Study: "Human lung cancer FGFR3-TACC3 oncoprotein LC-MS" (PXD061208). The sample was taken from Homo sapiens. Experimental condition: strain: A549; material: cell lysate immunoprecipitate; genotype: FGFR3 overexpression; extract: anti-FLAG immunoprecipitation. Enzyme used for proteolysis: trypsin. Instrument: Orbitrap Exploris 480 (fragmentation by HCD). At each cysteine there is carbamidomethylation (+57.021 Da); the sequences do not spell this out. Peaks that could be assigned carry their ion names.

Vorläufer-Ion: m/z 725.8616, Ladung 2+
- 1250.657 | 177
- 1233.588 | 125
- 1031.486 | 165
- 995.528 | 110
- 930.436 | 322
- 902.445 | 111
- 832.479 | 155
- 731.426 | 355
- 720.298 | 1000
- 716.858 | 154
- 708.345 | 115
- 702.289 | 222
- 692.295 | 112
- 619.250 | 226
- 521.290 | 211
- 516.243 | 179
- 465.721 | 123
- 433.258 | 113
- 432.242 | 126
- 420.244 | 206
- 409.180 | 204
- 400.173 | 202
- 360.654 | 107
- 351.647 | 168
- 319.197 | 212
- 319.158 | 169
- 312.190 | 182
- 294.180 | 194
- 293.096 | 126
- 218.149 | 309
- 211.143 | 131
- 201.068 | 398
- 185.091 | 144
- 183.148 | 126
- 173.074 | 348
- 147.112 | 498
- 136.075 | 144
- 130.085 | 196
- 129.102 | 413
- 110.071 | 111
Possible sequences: none found
Measured neutral mass: 1449.709 Da